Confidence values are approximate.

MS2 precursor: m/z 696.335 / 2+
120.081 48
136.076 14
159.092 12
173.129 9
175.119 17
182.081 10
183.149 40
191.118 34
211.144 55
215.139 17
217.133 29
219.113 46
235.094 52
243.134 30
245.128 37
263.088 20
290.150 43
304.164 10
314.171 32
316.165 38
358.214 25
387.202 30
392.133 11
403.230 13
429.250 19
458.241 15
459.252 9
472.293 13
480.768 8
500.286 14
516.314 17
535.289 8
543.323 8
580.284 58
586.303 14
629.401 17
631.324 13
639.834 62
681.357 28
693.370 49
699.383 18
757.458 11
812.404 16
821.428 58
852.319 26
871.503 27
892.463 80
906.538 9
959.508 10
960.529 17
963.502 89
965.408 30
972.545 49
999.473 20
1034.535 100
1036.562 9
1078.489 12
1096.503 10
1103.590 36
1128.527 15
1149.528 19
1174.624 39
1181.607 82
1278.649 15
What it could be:
* LEALLDEC(+45.99)TNPK	0.90
Mods: methylthio (MMTS) blocking on C8
Monoisotopic mass: 1390.6472 Da
Matched intensity: 10%
Bond coverage: 5 of 11
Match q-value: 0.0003
Protein match: Ab2-095 (Dipk2a, Q7TP59)
Taxon: Rattus norvegicus
Observed mass: 1390.655 Da
Residues whose order the peaks leave open: L1-E2, D6-C8, T9-K12
Ion assignments: 459.252 -> y4; 852.319 -> y7; 965.408 -> y8; 1078.489 -> y9; 1149.528 -> y10; 243.134 -> b2; 314.171 -> b3; 215.139 -> a2
Likely interfering peptide: AFAMTNQILVER (2+, m/z 696.87): 175.119 -> y1; 219.113 -> b2; 290.150 -> b3; 304.164 -> y2; 403.230 -> y3; 516.314 -> y4; 629.401 -> y5; 757.458 -> y6; 871.503 -> y7; 972.545 -> y8; 1103.590 -> y9; 1174.624 -> y10

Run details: Sample source (organism): Rattus norvegicus. Liver powder solubilised in 1% SDS, reduced with TCEP, alkylated with MMTS, SP4 cleanup, Lys-C/trypsin digestion, C18 desalting; 50 cm C18 nanoLC, 120 min gradient, Orbitrap Exploris 480 DDA with FAIMS (-40/-60 V). Experimental condition: strain: BXH6 recombinant inbred; material: liver; genotype: wild type. Proteins were cut into peptides with trypsin. Setup: Orbitrap Exploris 480, HCD.